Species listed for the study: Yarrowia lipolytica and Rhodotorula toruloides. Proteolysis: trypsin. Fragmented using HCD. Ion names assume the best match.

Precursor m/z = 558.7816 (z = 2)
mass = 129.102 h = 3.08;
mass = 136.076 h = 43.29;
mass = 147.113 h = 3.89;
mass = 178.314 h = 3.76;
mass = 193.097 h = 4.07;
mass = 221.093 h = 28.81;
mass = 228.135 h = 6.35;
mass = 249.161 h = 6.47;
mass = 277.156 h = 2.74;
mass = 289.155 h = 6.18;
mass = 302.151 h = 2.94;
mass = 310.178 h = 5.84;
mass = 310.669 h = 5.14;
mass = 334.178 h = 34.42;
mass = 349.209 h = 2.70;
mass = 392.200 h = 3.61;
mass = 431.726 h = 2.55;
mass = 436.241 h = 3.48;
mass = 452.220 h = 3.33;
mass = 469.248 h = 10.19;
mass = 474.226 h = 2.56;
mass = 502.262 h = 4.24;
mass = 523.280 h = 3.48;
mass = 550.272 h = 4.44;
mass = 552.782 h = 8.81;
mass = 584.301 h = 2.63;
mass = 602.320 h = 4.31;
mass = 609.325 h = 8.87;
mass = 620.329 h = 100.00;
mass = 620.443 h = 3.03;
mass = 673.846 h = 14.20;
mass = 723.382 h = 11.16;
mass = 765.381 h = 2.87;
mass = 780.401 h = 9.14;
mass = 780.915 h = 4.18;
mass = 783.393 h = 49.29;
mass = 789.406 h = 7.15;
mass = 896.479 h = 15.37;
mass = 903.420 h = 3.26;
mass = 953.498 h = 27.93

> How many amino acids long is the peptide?
Number of residues: 10.

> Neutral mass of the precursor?
1115.549 Da, found by subtracting 1.00728 from the m/z and multiplying the difference by 2.

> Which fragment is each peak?
147.113 is y1 +K; 349.209 is y3 +TT; 436.241 is y4 +S; 523.280 is y5 +S; 620.329 is y6 +P; 310.669 is y6++; 783.393 is y7 +Y; 392.200 is y7++; 896.479 is y8 +L; 953.498 is y9 +G; 221.093 is b2 +YG; 334.178 is b3 +L; 129.102 is y1-H2O; 602.320 is y6-H2O; 302.151 is y6-NH3++; 765.381 is y7-H2O; 193.097 is a2; 550.272 is p-NH3++; 249.161 is internal LY-CO; 277.156 is internal LY; 136.076 is imm. Y

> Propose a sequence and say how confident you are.
YGLYPSSTTK [near certain]

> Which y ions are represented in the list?
y1, y3, y4, y5, y6, y7, y8 and y9.

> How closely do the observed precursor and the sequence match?
Theoretical m/z 558.7822; mass error -1.1 ppm.